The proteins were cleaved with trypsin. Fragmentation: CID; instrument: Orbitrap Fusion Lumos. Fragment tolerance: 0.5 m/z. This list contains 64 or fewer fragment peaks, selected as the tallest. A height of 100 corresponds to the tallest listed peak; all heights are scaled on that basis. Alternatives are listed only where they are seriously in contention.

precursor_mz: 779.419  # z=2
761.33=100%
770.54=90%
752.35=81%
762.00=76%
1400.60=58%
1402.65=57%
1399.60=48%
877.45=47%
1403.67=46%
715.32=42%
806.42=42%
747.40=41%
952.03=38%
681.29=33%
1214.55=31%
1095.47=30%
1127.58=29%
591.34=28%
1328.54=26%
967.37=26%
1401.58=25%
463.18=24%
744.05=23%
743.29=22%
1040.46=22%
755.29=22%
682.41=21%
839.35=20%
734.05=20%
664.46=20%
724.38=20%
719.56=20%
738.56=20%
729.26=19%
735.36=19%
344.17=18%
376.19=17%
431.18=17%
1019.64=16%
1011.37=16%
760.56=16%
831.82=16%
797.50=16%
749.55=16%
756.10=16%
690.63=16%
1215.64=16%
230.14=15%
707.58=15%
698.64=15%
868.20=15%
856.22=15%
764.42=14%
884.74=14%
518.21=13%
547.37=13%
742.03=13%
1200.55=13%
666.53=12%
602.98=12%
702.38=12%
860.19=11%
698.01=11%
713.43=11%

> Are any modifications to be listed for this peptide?
Yes. To report: a TMT 6/10/11-plex tag on the N-terminus and a TMT 6/10/11-plex tag on K10.

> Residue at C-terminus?
Lysine (K).

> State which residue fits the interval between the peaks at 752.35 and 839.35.
The match is serine (S): gap 87.00, residue mass 87.03.

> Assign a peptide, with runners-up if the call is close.
#1 [TMT6plex]-NSSYASQQSK[TMT6plex] [99%]

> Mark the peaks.
344.17 is b1 | 376.19 is y1 | 431.18 is b2 | 463.18 is y2 | 518.21 is b3 | 591.34 is y3 | 681.29 is b4 | 702.38 is y4-NH3 | 724.38 is a5 | 735.36 is b5-NH3 | 752.35 is b5 | 770.54 is parent-H2O++ | 806.42 is y5 | 839.35 is b6 | 877.45 is y6 | 967.37 is b7 | 1040.46 is y7 | 1095.47 is b8 | 1127.58 is y8 | 1214.55 is y9 | 1215.64 is y9 iso1

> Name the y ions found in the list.
y1, y2, y3, y5, y6, y7, y8 and y9.

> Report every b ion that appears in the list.
b1, b2, b3, b4, b5, b6, b7 and b8.

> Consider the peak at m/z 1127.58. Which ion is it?
The signal at m/z 1127.58 is annotated y8: the last 8 residues (SYASQQSK), charge 1+.